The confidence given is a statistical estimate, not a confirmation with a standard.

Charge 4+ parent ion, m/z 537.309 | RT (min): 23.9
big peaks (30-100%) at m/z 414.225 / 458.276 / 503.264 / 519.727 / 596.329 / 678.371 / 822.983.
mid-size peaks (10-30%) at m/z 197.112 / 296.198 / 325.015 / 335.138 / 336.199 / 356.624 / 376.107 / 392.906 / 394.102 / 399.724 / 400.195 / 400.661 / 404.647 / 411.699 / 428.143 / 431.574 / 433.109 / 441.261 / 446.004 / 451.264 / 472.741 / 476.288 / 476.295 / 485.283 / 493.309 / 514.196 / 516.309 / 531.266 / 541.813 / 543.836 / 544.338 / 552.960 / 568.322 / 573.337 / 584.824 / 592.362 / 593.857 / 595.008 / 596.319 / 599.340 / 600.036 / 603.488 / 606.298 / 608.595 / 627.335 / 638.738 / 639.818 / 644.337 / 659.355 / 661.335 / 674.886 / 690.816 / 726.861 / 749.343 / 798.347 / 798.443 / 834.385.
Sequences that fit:
1. AYKLPVKKQEYPVVHYLA (confidence 0.60)
Neutral mass: 2145.207 Da
Ions assigned:
y4: 503.26
y7: 798.44
y7(2+): 399.72
b4: 476.29
b5: 573.34
b11(2+): 674.89
b4-18: 458.28

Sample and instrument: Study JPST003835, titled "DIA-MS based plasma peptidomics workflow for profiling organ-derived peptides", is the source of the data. Organism of origin: Mus musculus. Experimental condition: material: pancreas; extract: endogenous peptide extract. Protease: none. The instrument was timsTOF HT.